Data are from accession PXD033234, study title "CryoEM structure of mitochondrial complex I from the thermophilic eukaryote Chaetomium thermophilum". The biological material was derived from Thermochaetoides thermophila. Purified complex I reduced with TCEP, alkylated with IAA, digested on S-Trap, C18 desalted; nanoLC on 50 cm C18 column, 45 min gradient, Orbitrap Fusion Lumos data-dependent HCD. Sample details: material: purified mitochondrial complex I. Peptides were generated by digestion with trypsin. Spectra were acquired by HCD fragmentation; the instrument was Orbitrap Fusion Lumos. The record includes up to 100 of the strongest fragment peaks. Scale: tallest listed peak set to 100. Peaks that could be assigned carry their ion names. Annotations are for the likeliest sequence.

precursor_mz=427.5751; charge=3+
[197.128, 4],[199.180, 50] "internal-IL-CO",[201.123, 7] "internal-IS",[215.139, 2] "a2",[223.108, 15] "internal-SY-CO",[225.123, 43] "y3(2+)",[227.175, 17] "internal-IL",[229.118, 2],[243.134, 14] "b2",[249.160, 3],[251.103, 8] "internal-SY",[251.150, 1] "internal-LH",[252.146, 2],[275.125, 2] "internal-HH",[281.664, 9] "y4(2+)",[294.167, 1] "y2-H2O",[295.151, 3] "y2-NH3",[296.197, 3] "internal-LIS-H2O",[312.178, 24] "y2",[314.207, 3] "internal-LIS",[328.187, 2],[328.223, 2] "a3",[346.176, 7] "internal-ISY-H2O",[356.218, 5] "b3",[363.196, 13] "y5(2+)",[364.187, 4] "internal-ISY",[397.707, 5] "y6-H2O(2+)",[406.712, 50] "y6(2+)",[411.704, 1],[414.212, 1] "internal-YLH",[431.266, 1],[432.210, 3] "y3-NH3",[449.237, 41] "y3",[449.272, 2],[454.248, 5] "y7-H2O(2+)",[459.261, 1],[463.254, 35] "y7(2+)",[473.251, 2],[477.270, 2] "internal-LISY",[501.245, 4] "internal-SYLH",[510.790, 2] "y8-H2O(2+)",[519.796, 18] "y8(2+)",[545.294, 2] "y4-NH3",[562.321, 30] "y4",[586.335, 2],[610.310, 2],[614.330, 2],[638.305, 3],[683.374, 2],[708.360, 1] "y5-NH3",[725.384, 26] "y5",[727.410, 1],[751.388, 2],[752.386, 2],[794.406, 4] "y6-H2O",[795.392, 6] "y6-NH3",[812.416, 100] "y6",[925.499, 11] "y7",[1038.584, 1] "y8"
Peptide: (ac)-SILISYLHHR
Match probability: 99%
Not ruled out: none in contention
Molecular formula: C59H93N17O15; Theoretical neutral mass: 1279.7037 Da; Precursor error: -0.2 ppm; Intensity explained: 94%; Bonds covered: 7 of 9; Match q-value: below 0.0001; Observed mass: 1279.703 Da